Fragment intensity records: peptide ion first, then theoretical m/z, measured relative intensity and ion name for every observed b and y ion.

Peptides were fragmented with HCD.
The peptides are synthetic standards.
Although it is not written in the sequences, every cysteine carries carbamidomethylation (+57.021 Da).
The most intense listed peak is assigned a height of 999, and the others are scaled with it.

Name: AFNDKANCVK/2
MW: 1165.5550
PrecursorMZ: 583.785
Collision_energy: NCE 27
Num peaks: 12
147.113 666 y(1)
219.113 333 b(2)
246.181 222 y(2)
448.183 222 b(4)
474.732 999 y(8)^2
548.266 555 y(9)^2
591.292 555 y(5)
719.387 222 y(6)
834.414 222 y(7)
921.388 222 b(8)
948.457 555 y(8)
1020.457 222 b(9)

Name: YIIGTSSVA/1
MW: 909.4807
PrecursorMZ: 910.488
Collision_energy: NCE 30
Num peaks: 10
189.123 60 y(2)
277.155 999 b(2)
390.239 170 b(3)
447.260 130 b(4)
464.235 40 y(5)
521.257 60 y(6)
548.308 170 b(5)
634.341 160 y(7)
635.340 40 b(6)
722.372 50 b(7)

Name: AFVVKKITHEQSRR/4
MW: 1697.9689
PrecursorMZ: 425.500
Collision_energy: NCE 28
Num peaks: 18
175.119 30 y(1)
219.113 170 b(2)
273.659 20 y(4)^2
305.158 20 y(7)^3
318.181 30 b(3)
338.180 20 y(5)^2
342.853 10 y(8)^3
385.551 20 y(9)^3
406.710 60 y(6)^2
428.249 270 y(10)^3
457.234 130 y(7)^2
461.272 410 y(11)^3
494.295 999 y(12)^3
513.776 180 y(8)^2
543.318 340 y(13)^3
577.823 360 y(9)^2
641.871 310 y(10)^2
691.405 90 y(11)^2

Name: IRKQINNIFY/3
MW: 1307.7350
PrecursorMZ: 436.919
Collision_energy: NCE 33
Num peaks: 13
182.081 999 y(1)
270.192 90 b(2)
329.150 80 y(2)
377.240 80 b(6)^2
398.287 20 b(3)
434.262 609 b(7)^2
490.804 150 b(8)^2
526.346 70 b(4)
598.333 40 y(9)^2
639.430 120 b(5)
753.473 110 b(6)
867.516 280 b(7)
980.600 40 b(8)

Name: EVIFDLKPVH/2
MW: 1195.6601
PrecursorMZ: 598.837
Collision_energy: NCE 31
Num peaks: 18
156.077 659 y(1)
229.118 999 b(2)
255.145 60 y(2)
342.202 230 b(3)
352.198 919 y(3)
354.706 50 y(6)^2
428.240 370 y(7)^2
480.293 240 y(4)
484.782 589 y(8)^2
489.271 80 b(4)
534.316 50 y(9)^2
593.377 360 y(5)
604.298 50 b(5)
708.404 470 y(6)
717.382 50 b(6)
855.472 829 y(7)
968.556 380 y(8)
1041.598 70 b(9)

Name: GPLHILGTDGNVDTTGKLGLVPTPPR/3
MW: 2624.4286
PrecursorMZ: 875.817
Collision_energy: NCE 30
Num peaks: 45
155.081 80 b(2)
175.119 30 y(1)
369.224 250 y(3)
405.224 460 b(4)
470.272 20 y(4)
518.309 729 b(5)
539.343 30 y(10)^2
567.325 999 y(5)
567.853 30 y(11)^2
631.393 430 b(6)
645.328 40 b(13)^2
666.393 350 y(6)
668.901 100 y(13)^2
688.414 80 b(7)
726.414 30 y(14)^2
775.949 30 y(15)^2
779.477 150 y(7)
836.499 849 y(8)
838.934 30 b(17)^2
861.481 290 y(17)^2
895.476 160 b(18)^2
904.489 80 b(9)
918.994 130 y(18)^2
923.987 30 b(19)^2
949.583 619 y(9)
961.510 20 b(10)
969.518 80 y(19)^2
980.529 100 b(20)^2
998.029 719 y(20)^2
1030.063 70 b(21)^2
1054.571 889 y(21)^2
1075.553 130 b(11)
1077.678 70 y(10)
1111.113 390 y(22)^2
1134.699 240 y(11)
1174.621 90 b(12)
1179.642 80 y(23)^2
1235.747 110 y(12)
1236.184 30 y(24)^2
1289.648 100 b(13)
1336.795 100 y(13)
1390.696 30 b(14)
1451.822 150 y(14)
1491.744 60 b(15)
1548.765 30 b(16)

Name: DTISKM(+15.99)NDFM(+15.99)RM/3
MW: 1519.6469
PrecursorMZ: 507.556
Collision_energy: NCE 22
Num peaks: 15
217.082 250 b(2)
300.635 20 y(4)^2
306.159 10 y(2)
330.166 20 b(3)
453.195 110 y(3)
461.203 40 b(8)^2
552.735 80 y(8)^2
596.251 879 y(9)^2
600.263 120 y(4)
608.255 30 b(10)^2
652.793 999 y(10)^2
692.328 10 b(6)
715.290 30 y(5)
921.398 20 b(8)
976.369 20 y(7)

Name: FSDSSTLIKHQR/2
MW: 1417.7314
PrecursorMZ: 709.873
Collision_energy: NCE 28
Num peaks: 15
175.119 340 y(1)
303.178 360 y(2)
350.135 150 b(3)
440.236 899 y(3)
535.309 999 y(9)^2
568.331 869 y(4)
592.823 370 y(10)^2
636.339 559 y(11)^2
681.415 689 y(5)
738.330 260 b(7)
794.500 240 y(6)
851.415 190 b(8)
895.547 310 y(7)
982.579 240 y(8)
1184.638 270 y(10)

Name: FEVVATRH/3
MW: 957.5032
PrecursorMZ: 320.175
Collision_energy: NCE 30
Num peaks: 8
156.077 200 y(1)
242.635 110 y(4)^2
277.118 160 b(2)
292.169 140 y(5)^2
312.178 80 y(2)
413.226 280 y(3)
484.263 999 y(4)
583.331 579 y(5)